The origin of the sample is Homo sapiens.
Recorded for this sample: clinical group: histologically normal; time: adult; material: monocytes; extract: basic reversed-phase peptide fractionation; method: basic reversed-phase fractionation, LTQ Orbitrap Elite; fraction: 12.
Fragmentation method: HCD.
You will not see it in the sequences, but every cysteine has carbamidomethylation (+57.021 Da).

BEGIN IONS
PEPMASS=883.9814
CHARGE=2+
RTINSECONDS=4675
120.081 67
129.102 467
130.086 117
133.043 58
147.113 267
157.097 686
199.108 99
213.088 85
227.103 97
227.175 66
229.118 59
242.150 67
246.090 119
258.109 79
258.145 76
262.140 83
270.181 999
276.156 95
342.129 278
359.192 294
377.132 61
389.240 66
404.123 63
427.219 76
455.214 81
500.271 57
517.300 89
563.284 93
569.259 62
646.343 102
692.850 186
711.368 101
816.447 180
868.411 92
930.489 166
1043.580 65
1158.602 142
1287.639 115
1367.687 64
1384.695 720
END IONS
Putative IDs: {"[Carbamyl]-ILLPEDINGLEQLEK": "99%"}
Modifications: carbamylation on the N-terminus
Calculated monoisotopic mass: 1765.9462 Da
Share of listed intensity explained: 81%
Bond coverage: 13 of 14
Taxon: Homo sapiens
Precursor neutral mass: 1765.948 Da
Peak assignments:
* 129.102 = a1
* 130.086 = y1-NH3
* 147.113 = y1
* 157.097 = b1
* 199.108 = internal-PE-CO
* 227.103 = internal-PE
* 227.175 = internal-LL
* 229.118 = internal-DI
* 242.150 = internal-QL
* 258.109 = internal-EQ
* 258.145 = y2-H2O
* 270.181 = b2
* 276.156 = y2
* 342.129 = internal-PED
* 389.240 = y3
* 455.214 = internal-LPED
* 500.271 = y4-NH3
* 517.300 = y4
* 569.259 = internal-PEDIN
* 646.343 = y5
* 692.850 = y12^2
* 816.447 = y7
* 930.489 = y8
* 1043.580 = y9
* 1158.602 = y10
* 1287.639 = y11
* 1384.695 = y12